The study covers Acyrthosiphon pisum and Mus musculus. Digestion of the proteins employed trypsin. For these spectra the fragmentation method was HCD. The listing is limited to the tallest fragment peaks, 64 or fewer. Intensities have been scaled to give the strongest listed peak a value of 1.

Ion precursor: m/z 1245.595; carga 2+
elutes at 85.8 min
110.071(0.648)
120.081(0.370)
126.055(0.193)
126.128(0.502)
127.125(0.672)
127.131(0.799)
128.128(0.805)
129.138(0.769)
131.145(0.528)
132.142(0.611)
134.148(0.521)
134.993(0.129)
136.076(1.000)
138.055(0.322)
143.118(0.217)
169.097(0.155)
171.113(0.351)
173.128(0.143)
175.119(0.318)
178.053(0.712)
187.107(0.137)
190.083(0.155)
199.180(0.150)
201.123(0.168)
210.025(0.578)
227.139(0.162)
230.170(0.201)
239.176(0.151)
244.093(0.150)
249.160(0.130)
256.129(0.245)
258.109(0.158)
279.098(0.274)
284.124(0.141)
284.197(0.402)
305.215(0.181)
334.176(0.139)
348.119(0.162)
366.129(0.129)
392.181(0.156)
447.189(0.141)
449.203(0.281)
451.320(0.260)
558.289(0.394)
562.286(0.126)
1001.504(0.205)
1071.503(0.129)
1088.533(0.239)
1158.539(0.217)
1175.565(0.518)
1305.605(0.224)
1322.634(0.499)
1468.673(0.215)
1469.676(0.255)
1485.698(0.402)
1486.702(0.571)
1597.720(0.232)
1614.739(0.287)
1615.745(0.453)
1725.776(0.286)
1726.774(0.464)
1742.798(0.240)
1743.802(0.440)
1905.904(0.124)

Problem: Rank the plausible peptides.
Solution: IGLYDSVQEYFSSGRETPASLGN - 99%

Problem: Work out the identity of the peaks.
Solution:
120.081 → imm. F
136.076 → imm. Y
143.118 → a(2)+
171.113 → b(2)+
190.083 → y(2)+
256.129 → PAS internal
284.197 → b(3)+
334.176 → GLY internal
348.119 → YDS-H2O internal
366.129 → YDS internal
392.181 → LYD internal
449.203 → GLYD internal
558.289 → y(6)+
562.286 → b(5)+
1001.504 → y(10)+
1071.503 → y(11)-NH3+
1088.533 → y(11)+
1158.539 → y(12)-NH3+
1175.565 → y(12)+
1305.605 → y(13)-NH3+
1322.634 → y(13)+
1468.673 → y(14)-NH3+
1469.676 → y(14)-NH3+ isotope
1485.698 → y(14)+
1486.702 → y(14)+ isotope
1597.720 → y(15)-NH3+
1614.739 → y(15)+
1615.745 → y(15)+ isotope
1725.776 → y(16)-NH3+
1726.774 → y(16)-NH3+ isotope
1742.798 → y(16)+
1743.802 → y(16)+ isotope

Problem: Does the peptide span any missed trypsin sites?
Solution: Yes: after R15 (1 in all).